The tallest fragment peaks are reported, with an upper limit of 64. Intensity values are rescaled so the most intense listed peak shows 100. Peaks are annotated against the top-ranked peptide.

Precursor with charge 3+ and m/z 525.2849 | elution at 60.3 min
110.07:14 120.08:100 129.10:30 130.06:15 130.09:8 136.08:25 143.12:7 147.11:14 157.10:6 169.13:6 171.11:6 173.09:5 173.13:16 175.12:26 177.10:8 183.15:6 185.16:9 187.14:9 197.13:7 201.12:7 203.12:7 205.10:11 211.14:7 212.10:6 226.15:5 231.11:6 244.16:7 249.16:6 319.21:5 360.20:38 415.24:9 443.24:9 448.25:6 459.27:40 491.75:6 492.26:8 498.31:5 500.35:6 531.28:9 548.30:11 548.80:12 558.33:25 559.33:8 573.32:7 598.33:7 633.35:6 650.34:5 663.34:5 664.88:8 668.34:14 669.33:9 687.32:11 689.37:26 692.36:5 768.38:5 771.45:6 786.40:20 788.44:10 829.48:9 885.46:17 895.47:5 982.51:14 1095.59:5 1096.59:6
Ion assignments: 175.12 -> y1+ | 360.20 -> y4+ | 443.24 -> b8++ | 459.27 -> y5+ | 558.33 -> y6+ | 663.34 -> b13-NH3++ | 687.32 -> b6+ | 689.37 -> y7+ | 768.38 -> b7-H2O+ | 786.40 -> b7+ | 788.44 -> y8+ | 885.46 -> b8+
Possible peptides:
1. NEKDSIVVMVVGAGR - confident
Modifications: none
Monoisotopic mass: 1572.8294 Da
Precursor error: +2.2 ppm
Intensity explained: 30%
Bonds covered: 7 of 14
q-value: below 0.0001
Protein: Protein arginine N-methyltransferase (100115766, A0A7M7G5J0)
Location: 345-359

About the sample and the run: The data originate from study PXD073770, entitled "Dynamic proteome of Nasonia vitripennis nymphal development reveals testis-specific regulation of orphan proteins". The specimen is from Nasonia vitripennis. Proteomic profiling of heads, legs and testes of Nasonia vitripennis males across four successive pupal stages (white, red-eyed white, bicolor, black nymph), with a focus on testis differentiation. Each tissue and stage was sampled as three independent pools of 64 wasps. Proteolysis: trypsin. Instrument: Q Exactive HF.